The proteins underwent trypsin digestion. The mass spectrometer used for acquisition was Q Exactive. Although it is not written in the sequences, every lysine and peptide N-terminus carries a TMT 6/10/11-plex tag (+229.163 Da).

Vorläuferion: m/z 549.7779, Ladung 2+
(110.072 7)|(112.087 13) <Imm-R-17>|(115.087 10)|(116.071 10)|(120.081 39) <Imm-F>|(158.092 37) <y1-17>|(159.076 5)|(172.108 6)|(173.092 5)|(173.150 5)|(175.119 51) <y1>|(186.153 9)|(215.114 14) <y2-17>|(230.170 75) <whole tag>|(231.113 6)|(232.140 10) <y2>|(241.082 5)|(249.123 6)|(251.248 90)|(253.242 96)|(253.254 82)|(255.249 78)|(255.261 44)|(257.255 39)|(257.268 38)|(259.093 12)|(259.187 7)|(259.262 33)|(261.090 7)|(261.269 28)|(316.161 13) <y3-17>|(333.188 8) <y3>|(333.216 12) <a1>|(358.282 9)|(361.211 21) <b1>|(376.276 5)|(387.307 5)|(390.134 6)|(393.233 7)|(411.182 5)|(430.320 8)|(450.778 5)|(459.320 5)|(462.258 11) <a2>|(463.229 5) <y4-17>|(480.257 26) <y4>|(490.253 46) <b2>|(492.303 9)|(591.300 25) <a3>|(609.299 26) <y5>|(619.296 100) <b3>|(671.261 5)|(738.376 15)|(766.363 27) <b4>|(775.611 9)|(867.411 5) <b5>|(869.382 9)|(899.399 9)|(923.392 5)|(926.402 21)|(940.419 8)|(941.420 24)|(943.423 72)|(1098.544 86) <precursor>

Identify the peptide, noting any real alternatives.
MEEFTGR
Probability: 99%